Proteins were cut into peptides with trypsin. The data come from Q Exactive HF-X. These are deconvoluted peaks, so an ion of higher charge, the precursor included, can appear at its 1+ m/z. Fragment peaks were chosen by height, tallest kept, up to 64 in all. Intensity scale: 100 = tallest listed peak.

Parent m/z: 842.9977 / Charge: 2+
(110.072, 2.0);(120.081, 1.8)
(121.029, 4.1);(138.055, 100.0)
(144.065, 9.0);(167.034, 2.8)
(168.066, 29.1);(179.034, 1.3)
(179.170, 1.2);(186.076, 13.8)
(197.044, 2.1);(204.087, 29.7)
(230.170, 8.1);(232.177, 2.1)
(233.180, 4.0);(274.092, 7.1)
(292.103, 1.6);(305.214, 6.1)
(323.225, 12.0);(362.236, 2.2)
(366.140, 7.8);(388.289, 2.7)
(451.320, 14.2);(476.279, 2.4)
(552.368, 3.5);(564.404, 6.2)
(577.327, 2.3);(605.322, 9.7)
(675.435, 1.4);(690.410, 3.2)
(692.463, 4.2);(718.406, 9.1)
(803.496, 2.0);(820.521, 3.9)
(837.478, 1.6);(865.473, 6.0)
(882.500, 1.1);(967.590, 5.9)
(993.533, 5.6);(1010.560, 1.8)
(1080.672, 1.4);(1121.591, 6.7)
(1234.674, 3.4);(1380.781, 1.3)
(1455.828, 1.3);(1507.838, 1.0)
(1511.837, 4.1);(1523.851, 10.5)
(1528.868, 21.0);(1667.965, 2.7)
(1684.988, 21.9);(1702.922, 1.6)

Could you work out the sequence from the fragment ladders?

The precursor at m/z 842.9977, charge 2+, has a neutral mass of 1683.981 Da.

y-ion series, C-terminus onward, starting at 19.018 (water plus a proton):
y1 451.320: +432.302 = K(+304.21)
y2 564.404: +113.084 = L/I
y3 692.463: +128.059 = Q
y4 820.521: +128.058 = Q
y5 967.590: +147.069 = F
y6 1080.672: +113.082 = L/I
Interval from the last y ion to the full peptide (MH+): 604.32 = a gap that could be H + Y, or N + W, after taking off the terminal +304.21

Series: b; read from: N-terminus; start: a proton (1.007):
b1 362.236: +361.229 = G with the terminal +304.21
b2 476.279: +114.043 = N
b3 605.322: +129.043 = E
b4 718.406: +113.084 = L/I
b5 865.473: +147.067 = F
b6 993.533: +128.060 = Q
b7 1121.591: +128.058 = Q
b8 1234.674: +113.083 = L/I
What is left from the last b ion to MH+ less water: 432.30 = K(+304.21)

The matched sequence, [+304.2071]-GNEIFQQLK[+304.2071], has a theoretical mass of 1683.981 Da. Caveat: nothing in these steps tells L from I.

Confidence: 0.99
Ion assignments:
1684.988	p
451.320	y1
605.322	b3
718.406	b4
1121.591	b7
564.404	y2
305.214	intact tag
865.473	b5
967.590	y5
993.533	b6
692.463	y3
820.521	y4
1234.674	b8
690.410	a4
476.279	b2
577.327	a3
362.236	b1
803.496	y4-NH3
120.081	immonium F
837.478	a5
1080.672	y6
675.435	y3-NH3